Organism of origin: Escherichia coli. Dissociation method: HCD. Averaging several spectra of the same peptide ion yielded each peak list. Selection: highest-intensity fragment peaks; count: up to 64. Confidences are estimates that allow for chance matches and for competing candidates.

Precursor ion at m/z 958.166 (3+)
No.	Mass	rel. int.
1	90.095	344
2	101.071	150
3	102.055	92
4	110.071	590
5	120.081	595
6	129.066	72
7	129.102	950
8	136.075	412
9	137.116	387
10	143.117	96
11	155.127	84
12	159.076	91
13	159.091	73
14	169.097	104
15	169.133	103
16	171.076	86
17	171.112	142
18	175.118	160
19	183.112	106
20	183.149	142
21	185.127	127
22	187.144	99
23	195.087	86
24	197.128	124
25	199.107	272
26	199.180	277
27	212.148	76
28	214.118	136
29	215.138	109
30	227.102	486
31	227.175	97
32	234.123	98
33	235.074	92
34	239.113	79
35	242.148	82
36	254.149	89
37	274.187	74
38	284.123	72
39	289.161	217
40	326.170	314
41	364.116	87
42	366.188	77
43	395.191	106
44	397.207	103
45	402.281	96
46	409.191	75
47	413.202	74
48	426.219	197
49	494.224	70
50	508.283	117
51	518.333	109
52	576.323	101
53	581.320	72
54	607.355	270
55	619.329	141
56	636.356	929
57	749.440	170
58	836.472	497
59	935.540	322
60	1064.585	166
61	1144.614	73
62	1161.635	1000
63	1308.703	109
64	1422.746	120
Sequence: LIKYSDN[Deamidated]GSTLSAVNFPEVSLPLHGGR, probability 95%
Share of listed intensity explained: 67%
Cleavages seen: 13 of 26
Source protein: D-3-phosphoglycerate dehydrogenase (serA, P0A9T0)
Species: Escherichia coli
Matched peaks: {"imm E": 102.055, "imm H": 110.071, "imm F": 120.081, "imm Y": 136.075, "internal AV-28": 143.117, "internal SA": 159.076, "b3-18(2+)": 169.133, "internal AV": 171.112, "y1": 175.118, "internal TL-28": 187.144, "internal HG": 195.087, "internal TL-18": 197.128, "internal PE-28": 199.107, "a2": 199.180, "internal VN": 214.118, "internal TL": 215.138, "internal PE": 227.102, "b2": 227.175, "y3": 289.161, "internal PEV": 326.170, "y4-17": 409.191, "internal PEVS": 413.202, "y4": 426.219, "internal KYSD": 494.224, "b4": 518.333, "y11(2+)": 581.320, "y6-17": 619.329, "y6": 636.356, "y7": 749.440, "y8": 836.472, "y9": 935.540, "y10": 1064.585, "y11-17": 1144.614, "y11": 1161.635, "y12": 1308.703, "y13": 1422.746}